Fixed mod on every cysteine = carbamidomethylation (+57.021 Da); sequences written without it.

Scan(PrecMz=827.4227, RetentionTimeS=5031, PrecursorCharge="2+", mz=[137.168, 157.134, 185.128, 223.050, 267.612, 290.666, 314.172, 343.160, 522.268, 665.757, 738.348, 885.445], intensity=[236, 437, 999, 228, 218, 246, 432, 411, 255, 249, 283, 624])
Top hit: LAELNDLFTDEFVK
Probability: 0.60
Alternative assignments: another sequence or form, probability 0.40
Observed mass: 1652.831 Da
Fragment assignments: 157.134: a2; 185.128: b2; 314.172: b3; 343.160: internal-LND; 885.445: y7

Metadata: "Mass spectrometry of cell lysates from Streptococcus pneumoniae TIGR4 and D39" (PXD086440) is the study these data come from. Species in the dataset: Streptococcus pneumoniae TIGR4 and Streptococcus pneumoniae D39. The digest was prepared with trypsin. Recorded on Q Exactive HF.